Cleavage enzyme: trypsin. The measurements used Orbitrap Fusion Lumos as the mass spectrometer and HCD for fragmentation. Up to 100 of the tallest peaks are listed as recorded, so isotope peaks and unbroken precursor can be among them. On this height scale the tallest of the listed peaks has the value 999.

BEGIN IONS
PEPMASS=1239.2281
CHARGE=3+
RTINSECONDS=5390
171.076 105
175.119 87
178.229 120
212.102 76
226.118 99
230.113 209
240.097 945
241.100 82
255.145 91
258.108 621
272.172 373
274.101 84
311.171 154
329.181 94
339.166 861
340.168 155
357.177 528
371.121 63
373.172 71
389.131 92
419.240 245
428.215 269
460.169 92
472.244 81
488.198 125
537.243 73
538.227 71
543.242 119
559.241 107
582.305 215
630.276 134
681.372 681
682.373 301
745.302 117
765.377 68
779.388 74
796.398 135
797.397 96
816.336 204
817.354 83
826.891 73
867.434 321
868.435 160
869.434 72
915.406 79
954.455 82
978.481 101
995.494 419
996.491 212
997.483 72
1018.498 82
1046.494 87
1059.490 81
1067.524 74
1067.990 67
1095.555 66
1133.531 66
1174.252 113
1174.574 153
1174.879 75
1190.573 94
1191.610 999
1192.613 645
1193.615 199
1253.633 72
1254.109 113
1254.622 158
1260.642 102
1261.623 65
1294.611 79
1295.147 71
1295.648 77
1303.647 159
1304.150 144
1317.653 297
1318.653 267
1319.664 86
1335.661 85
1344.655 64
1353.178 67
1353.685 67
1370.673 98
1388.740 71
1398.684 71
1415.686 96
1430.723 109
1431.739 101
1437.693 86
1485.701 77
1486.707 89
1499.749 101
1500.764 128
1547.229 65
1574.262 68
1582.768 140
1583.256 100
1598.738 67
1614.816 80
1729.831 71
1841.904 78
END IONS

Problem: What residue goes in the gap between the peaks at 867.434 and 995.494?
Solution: Observed difference: 128.060. Matching residue: glutamine (Q). Residue mass: 128.059.

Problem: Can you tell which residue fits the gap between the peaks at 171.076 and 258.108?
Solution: The gap is 87.032, which matches serine (S), residue mass 87.032.

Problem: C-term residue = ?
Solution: Arginine (R).

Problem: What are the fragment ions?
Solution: y1 +R at 175.119, y2 +P at 272.172, y3 +F at 419.240, y4 +Y at 582.305, y5 +V at 681.372, y6 +D at 796.398, y7 +A at 867.434, y8 +Q at 995.494, y10 +PV at 1191.610, b2 +(ac)-AG at 171.076, b3 +S at 258.108, b4 +V at 357.177, b5 +A at 428.215, b6 +D at 543.242, b7 +S at 630.276, b8 +D at 745.302, b9 +A at 816.336, b10 +V at 915.406, b14 at 1370.673, b15 +D at 1485.701, y2-NH3 at 255.145, y11-H3PO4 at 1260.642, y12-H3PO4 at 1317.653, b3-H2O at 240.097, b4-H2O at 339.166, a3 at 230.113, a4 at 329.181, internal ADS at 274.101, internal SVAD at 373.172, internal ADSD at 389.131, b3-H2O M+1 at 241.100, b4-H2O M+1 at 340.168, y5 M+1 at 682.373, y6 M+1 at 797.397, y7 M+1 at 868.435, y7 M+2 at 869.434, y8 M+1 at 996.491, y10 M+1 at 1192.613, y10 M+2 at 1193.615, y12-H3PO4 M+1 at 1318.653, y12-H3PO4 M+2 at 1319.664, b15 M+1 at 1486.707

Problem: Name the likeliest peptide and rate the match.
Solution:
1. (ac)-AGSVADSDAVVKLDDGHLNNS(ph)LGS(ph)PVQADVYFPR - secure

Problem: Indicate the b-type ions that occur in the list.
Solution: b2, b3, b4, b5, b6, b7, b8, b9, b10, b14 and b15.

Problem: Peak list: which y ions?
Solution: y1, y2, y3, y4, y5, y6, y7, y8 and y10.